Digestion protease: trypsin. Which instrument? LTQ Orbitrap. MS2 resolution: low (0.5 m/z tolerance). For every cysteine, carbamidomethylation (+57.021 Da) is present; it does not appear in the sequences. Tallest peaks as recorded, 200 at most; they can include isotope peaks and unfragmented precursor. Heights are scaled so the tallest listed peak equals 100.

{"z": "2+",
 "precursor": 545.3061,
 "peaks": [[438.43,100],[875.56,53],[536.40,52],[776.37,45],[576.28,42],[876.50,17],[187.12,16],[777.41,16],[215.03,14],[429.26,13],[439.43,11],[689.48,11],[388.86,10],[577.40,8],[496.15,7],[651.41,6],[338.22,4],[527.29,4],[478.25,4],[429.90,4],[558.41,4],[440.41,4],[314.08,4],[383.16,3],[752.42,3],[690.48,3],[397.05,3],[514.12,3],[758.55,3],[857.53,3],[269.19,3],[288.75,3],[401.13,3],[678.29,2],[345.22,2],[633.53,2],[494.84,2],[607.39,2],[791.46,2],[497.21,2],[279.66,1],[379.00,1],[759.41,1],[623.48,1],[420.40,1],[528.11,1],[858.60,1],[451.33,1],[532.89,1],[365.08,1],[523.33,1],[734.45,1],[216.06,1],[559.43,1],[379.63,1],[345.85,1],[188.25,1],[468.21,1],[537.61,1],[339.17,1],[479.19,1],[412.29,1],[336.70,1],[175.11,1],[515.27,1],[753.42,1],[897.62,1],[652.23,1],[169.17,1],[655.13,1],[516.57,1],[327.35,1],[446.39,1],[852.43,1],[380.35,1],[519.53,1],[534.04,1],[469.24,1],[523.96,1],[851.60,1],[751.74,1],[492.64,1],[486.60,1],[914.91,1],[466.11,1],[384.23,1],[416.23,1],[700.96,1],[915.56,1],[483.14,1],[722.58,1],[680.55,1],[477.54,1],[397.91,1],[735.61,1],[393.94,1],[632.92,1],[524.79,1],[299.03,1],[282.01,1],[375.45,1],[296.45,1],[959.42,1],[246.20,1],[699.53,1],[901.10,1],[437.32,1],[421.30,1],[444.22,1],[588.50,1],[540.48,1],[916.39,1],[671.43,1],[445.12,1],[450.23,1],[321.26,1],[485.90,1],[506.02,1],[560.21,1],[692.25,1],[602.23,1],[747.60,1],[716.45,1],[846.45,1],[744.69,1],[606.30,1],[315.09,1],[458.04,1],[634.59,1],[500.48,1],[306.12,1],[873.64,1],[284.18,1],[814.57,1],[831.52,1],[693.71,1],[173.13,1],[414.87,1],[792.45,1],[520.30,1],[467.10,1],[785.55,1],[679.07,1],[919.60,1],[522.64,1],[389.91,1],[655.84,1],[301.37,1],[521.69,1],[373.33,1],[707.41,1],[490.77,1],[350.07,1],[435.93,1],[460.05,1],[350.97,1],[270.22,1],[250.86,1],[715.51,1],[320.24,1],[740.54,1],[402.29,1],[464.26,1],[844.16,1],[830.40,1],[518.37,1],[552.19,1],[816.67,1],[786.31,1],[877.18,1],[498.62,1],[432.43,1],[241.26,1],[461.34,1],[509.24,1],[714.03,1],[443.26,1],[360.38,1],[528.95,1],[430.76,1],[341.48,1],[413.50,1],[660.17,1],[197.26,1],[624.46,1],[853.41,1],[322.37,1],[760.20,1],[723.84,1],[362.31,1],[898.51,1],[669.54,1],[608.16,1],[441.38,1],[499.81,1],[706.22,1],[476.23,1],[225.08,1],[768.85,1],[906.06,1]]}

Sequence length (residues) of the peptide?
9 amino acid residues.

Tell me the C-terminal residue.
Arginine, R.

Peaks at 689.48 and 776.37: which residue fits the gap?
The interval measures 86.89 and matches serine (S), residue mass 87.03.

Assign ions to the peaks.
{"187.12": "a2", "215.03": "b2", "288.75": "y4(2+)", "314.08": "b3", "338.22": "y2", "345.22": "y5(2+)", "383.16": "b4-H2O", "384.23": "b4-H2O isotope", "388.86": "y6(2+)", "401.13": "b4", "402.29": "b4 isotope", "429.26": "y7-H2O(2+)", "438.43": "y7(2+)", "494.84": "y8(2+)", "536.40": "parent-H2O(2+)", "558.41": "y4-H2O", "559.43": "y4-H2O isotope", "576.28": "y4", "577.40": "y4 isotope", "633.53": "b6-H2O", "634.59": "b6-H2O isotope", "651.41": "b6", "652.23": "b6 isotope", "689.48": "y5", "690.48": "y5 isotope", "752.42": "b7", "753.42": "b7 isotope", "758.55": "y6-H2O", "759.41": "y6-H2O isotope", "776.37": "y6", "777.41": "y6 isotope", "857.53": "y7-H2O", "858.60": "y7-H2O isotope", "875.56": "y7", "876.50": "y7 isotope"}

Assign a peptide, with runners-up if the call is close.
#1 TIVSIHTYR (99%)

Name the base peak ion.
Peak m/z 438.43 -> y7(2+): the last 7 residues (VSIHTYR), charge 2+.

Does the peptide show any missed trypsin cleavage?
No.

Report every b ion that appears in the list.
b2, b3, b4, b6 and b7.